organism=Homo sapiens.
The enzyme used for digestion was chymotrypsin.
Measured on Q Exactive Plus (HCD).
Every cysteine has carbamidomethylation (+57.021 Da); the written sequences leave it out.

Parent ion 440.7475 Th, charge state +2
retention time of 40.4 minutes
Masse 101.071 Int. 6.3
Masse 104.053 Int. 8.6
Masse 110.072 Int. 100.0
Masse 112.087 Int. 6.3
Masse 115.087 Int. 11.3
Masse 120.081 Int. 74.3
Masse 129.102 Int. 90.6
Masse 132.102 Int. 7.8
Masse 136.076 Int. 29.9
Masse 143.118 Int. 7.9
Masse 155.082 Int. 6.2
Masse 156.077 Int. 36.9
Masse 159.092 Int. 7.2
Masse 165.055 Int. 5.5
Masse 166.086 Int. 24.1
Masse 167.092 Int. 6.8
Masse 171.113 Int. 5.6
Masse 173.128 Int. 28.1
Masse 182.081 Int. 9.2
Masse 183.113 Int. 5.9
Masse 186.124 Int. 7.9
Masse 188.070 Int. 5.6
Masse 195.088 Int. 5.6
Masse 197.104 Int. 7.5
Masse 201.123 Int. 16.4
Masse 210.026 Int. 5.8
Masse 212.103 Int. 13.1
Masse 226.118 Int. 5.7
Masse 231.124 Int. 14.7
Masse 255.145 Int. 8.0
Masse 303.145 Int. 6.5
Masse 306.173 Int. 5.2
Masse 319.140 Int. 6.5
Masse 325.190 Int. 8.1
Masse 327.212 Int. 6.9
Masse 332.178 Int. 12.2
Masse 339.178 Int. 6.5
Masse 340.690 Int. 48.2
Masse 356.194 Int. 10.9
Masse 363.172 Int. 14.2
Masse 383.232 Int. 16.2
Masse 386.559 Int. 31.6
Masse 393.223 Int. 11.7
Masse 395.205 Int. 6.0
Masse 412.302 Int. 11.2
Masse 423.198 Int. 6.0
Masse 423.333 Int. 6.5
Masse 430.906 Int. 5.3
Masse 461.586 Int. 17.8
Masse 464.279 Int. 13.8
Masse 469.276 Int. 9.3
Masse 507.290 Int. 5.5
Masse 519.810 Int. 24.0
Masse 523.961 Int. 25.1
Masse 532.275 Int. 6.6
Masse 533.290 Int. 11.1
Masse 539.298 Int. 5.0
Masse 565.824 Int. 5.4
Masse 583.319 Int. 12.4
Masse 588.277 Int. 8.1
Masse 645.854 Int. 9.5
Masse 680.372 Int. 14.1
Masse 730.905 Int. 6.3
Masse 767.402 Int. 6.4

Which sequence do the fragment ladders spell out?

Precursor record: m/z 440.7475 | charge 2+ | neutral mass 879.480 Da.

y ladder, read from the C-terminal end, beginning with water plus a proton (19.018):
y1 156.077: +137.059 = H
y2 255.145: +99.068 = V
y3 356.194: +101.049 = T
y4 469.276: +113.082 = L/I
y5 583.319: +114.043 = N
y6 680.372: +97.053 = P
y7 767.402: +87.030 = S
Last y ion to MH+: 113.09 = L/I

Result: ISPNITVH, 879.481 Da (calculated). Caveat: nothing in these steps tells L from I.

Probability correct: 0.99
What each peak is: 156.077: y1+; 255.145: y2+; 356.194: y3+; 469.276: y4+; 583.319: y5+; 680.372: y6+; 340.690: y6++; 767.402: y7+; 201.123: b2+; 332.178: y6-NH3++; 183.113: b2-H2O+; 507.290: b5-H2O+; 173.128: a2+; 110.072: imm. H